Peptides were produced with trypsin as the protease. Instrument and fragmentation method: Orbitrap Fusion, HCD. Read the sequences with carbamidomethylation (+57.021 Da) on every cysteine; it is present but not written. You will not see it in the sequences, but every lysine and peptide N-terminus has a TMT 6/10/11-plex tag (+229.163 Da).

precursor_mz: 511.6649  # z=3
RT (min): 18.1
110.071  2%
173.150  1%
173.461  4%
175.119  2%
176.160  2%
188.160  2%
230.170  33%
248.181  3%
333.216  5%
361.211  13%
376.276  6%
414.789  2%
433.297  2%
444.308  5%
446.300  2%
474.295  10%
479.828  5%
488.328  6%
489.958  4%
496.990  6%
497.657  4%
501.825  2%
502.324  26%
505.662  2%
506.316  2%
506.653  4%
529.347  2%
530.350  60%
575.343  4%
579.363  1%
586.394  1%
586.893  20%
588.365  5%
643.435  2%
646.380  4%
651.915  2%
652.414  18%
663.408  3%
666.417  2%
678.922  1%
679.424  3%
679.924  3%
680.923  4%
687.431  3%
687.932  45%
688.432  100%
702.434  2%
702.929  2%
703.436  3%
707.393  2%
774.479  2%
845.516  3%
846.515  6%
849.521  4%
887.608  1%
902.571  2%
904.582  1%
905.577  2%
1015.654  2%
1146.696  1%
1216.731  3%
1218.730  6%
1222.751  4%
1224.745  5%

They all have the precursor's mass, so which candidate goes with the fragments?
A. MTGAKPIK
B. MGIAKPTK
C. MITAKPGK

Select C (MITAKPGK). Matched b and y fragment ions: 5 for A, 4 for B and 13 for C.

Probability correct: 99%
Peak identities:
230.170 → tag ion
333.216 → a1
361.211 → b1
376.276 → y1
433.297 → y2
444.308 → y4 2+
446.300 → a2
474.295 → b2
479.828 → y5 2+
502.324 → b5 2+
505.662 → p-H2O 3+
530.350 → y3
575.343 → b3
579.363 → b7 2+
586.893 → y7 2+
643.435 → internal ITAK
646.380 → b4
887.608 → y4